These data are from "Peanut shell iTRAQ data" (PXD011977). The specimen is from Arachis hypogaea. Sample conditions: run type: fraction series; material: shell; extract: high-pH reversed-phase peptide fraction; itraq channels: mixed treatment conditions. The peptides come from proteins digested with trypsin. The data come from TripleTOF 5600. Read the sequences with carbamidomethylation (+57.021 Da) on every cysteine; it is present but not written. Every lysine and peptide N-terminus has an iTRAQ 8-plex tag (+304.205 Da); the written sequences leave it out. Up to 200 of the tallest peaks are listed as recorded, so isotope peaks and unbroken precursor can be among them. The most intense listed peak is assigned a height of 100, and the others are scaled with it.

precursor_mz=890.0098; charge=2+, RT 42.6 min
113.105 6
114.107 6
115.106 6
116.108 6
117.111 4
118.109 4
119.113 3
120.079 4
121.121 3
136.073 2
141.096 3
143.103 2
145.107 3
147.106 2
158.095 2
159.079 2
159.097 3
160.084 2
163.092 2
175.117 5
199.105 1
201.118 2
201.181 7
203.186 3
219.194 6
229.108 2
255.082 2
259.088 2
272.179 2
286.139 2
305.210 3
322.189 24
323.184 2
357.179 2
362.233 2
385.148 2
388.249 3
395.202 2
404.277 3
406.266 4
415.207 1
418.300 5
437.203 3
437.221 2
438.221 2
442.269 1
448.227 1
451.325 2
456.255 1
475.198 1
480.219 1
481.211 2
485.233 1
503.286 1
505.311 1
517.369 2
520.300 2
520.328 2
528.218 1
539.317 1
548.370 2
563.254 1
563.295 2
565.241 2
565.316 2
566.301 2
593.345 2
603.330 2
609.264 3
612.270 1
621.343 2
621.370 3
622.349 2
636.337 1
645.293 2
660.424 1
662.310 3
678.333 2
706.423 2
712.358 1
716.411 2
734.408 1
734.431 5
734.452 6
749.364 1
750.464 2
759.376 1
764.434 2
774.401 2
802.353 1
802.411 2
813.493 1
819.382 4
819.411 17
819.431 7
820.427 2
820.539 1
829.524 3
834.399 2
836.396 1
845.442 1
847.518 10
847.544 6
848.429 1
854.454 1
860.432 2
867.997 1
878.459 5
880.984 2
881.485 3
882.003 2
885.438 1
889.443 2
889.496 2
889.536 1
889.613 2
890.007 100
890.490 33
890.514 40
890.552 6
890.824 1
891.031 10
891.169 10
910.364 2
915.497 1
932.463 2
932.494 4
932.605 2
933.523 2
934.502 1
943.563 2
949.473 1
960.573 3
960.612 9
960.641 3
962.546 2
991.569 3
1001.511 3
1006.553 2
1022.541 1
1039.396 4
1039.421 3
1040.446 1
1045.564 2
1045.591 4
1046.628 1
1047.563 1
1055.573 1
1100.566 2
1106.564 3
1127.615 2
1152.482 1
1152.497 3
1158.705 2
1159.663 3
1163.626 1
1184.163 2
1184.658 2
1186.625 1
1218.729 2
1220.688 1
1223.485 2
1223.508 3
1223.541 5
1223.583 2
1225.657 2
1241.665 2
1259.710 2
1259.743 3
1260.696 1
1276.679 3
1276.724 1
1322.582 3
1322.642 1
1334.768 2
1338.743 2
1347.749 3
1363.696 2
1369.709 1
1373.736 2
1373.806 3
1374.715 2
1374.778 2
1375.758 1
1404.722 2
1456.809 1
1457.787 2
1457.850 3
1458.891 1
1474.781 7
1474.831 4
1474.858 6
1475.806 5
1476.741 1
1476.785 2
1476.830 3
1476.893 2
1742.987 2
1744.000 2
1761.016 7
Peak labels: 175.117: y1, 322.189: y2, 437.221: y3, 609.264: y5, 819.411: y7, 932.494: y8, 1045.564: y9, 1259.710: y11, 1373.736: y12, 406.266: b1, 520.300: b2, 621.343: b3, 734.431: b4, 847.518: b5, 960.612: b6, 1457.787: b11, 158.095: y1-17, 1241.665: y11-18, 503.286: b2-17, 603.330: b3-18, 716.411: b4-18, 829.524: b5-18, 943.563: b6-17, 593.345: a3, 932.605: a6, 880.984: precursor-18^2+, 881.485: precursor-17^2+, 890.007: precursor^2+, 286.139: int. LGD, 442.269: int. NTLL, 113.105: reporter ion, 114.107: reporter ion, 115.106: reporter ion, 116.108: reporter ion, 117.111: reporter ion, 118.109: reporter ion, 119.113: reporter ion, 121.121: reporter ion, 622.349: b3 iso1, 890.514: precursor^2+ iso1
Likeliest peptide: TNTLLIPLGDDFR
Posterior probability: 0.99
Calculated monoisotopic mass: 1777.9881 Da
Precursor error: +9.5 ppm
Matched intensity: 42%
Cleavages seen: 10 of 12
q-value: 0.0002
Precursor neutral mass: 1778.005 Da